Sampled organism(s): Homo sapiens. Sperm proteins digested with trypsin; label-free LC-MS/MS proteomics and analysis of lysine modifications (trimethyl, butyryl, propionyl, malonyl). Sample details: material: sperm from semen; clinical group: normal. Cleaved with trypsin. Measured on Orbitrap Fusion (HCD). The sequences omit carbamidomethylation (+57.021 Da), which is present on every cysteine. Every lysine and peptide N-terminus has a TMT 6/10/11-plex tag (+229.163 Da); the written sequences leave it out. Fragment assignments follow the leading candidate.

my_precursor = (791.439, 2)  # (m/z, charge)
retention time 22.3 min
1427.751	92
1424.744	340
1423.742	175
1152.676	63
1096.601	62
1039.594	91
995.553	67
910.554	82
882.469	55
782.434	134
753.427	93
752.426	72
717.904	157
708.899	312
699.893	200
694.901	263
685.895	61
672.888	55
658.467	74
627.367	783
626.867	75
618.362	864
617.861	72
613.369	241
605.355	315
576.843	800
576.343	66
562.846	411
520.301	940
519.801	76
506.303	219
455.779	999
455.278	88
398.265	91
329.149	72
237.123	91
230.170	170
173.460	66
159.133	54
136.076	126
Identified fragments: Imm-Y = 136.076; whole tag = 230.170; y2 = 329.149; b4^2 = 455.779; b5^2 = 520.301; b6^2 = 576.843; b7-18^2 = 618.362; b7^2 = 627.367; b2 = 658.467; b8-18^2 = 699.893; b8^2 = 708.899; precursor-18^2 = 782.434; b4 = 910.554; b5 = 1039.594; b6 = 1152.676
Likeliest peptide: AKHDELTYF
Posterior probability: 0.99
Chemical formula: C68[13C]8H114N14[15N]2O20
Theoretical neutral mass: 1580.8604 Da
Explained intensity: 63%
Bond coverage: 6 of 8
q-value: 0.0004
Protein match: Cystatin-B (CSTB, P04080)
Location: 90-98
Observed mass: 1580.863 Da